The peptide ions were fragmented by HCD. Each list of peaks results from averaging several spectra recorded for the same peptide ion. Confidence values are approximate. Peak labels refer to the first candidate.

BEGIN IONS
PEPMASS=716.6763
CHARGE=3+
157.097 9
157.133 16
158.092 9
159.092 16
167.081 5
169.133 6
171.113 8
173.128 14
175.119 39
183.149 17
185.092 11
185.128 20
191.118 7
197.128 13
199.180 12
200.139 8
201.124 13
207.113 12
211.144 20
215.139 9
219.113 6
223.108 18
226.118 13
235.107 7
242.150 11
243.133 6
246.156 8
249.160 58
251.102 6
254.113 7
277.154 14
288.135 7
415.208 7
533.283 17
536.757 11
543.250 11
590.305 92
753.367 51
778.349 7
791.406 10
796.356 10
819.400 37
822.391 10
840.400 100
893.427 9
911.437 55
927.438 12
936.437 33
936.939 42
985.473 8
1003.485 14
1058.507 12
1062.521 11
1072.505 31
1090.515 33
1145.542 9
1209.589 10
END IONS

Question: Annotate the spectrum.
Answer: {"175.12": "y1", "246.16": "y2", "533.28": "y4", "590.31": "y5", "753.37": "y6", "840.40": "y7", "911.44": "y8", "1058.51": "y9", "1145.54": "y10", "936.44": "y17^2", "277.15": "b2", "819.40": "b7", "1003.49": "b9", "1090.52": "b10", "158.09": "y1-NH3", "415.21": "y3-NH3", "822.39": "y7-H2O", "893.43": "y8-H2O", "927.44": "y17-H2O^2", "985.47": "b9-H2O", "1072.51": "b10-H2O", "536.76": "b10-H2O^2", "249.16": "a2", "791.41": "a7", "1062.52": "a10", "157.10": "int(PS-CO)", "167.08": "int(PS-H2O)", "171.11": "int(LG)", "185.09": "int(PS)", "191.12": "int(FA-CO)", "207.11": "int(SF-CO)", "219.11": "int(FA)", "223.11": "int(SY-CO)", "235.11": "int(SF)", "242.15": "int(LGA)", "251.10": "int(SY)", "288.14": "int(TW)", "159.09": "imm W", "936.94": "y17^2 13C"}

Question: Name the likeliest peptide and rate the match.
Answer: YLGAREEPSSFASYGTWAR (confident, 99%)

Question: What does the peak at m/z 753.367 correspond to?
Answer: That's y6 at m/z 753.367, in other words the last 6 residues (YGTWAR), charge 1+.